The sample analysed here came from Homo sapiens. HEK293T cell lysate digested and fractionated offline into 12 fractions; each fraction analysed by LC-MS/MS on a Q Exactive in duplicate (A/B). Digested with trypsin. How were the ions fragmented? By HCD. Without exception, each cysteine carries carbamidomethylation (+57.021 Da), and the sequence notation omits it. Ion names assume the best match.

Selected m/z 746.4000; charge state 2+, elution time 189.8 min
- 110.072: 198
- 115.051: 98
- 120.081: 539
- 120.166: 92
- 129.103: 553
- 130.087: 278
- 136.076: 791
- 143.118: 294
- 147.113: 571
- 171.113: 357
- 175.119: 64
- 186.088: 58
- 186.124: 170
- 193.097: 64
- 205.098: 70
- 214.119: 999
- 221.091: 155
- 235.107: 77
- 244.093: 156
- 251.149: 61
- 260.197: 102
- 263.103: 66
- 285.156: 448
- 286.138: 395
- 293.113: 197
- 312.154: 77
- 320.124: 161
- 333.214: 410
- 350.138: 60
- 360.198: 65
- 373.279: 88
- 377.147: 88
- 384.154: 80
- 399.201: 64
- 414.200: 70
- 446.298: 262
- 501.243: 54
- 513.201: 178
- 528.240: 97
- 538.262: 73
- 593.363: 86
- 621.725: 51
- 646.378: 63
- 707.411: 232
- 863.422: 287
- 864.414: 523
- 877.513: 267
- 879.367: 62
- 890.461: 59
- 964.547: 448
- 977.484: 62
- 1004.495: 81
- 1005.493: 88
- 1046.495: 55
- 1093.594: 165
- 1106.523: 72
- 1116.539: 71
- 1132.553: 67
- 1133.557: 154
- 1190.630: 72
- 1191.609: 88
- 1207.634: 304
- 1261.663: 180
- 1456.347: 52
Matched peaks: y(1) 147.113 | y(3) 333.214 | y(4) 446.298 | y(5) 593.363 | y(6) 707.411 | y(8) 877.513 | y(9) 964.547 | y(10) 1093.594 | y(11) 1207.634 | b(1) 115.051 | b(2) 214.119 | b(3) 285.156 | b(4) 399.201 | b(5) 528.240 | b(10) 1046.495 | y(1)-18 129.103 | y(1)-17 130.087 | a(2) 186.124 | internal VA-28 143.118 | internal VA 171.113 | internal AN 186.088 | internal NE 244.093 | internal VANE 414.200 | imm F 120.081
Rank 1: [Carbamyl]-AVANESGLNFISVK (prob. 0.90)
Formula: C65H106N18O22
Monoisotopic mass: 1490.7729 Da
Precursor mass error: +8.4 ppm
Bond coverage: 11 of 13
From protein: Nuclear valosin-containing protein-like (NVL, O15381)
Residues: 634-647
Observed mass: 1490.785 Da
Order not shown by the fragments: G7-L8, S12-V13